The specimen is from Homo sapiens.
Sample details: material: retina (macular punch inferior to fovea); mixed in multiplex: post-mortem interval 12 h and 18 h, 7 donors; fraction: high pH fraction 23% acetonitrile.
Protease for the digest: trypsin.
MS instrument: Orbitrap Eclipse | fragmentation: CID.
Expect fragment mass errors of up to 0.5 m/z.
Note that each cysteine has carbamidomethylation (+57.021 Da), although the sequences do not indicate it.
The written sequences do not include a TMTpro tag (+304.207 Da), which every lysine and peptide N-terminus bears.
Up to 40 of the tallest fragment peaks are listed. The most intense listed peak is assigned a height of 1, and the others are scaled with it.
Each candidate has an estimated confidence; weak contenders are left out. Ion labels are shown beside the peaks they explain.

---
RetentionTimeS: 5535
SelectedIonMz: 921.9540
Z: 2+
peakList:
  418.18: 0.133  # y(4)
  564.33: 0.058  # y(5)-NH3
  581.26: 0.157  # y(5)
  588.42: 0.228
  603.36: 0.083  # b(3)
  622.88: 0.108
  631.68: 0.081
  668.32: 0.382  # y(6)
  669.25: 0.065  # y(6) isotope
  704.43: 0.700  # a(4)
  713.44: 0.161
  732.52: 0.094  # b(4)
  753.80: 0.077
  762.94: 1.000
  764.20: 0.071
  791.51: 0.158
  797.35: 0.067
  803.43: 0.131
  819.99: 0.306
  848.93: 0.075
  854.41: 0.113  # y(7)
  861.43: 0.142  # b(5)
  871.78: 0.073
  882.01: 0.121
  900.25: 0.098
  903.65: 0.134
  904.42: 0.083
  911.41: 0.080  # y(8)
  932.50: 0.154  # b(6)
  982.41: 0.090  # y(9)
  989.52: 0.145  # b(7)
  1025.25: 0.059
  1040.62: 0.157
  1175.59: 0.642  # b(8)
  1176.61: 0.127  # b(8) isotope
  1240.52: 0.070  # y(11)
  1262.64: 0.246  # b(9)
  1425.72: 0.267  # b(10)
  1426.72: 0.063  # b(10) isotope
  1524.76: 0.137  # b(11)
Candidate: GQIEEAGWSYVGGW
How sure: 99%
Modifications: only the fixed ones | Matched intensity: 55% | Protein match: ATP-dependent 6-phosphofructokinase, muscle type (PFKM, P08237) | Protein positions: 446-459 | Species: Homo sapiens | Observed mass: 1841.893 Da | Cleavage: one end was not made by the enzyme | Residues the ladder does not order: G1-I3, G12-W14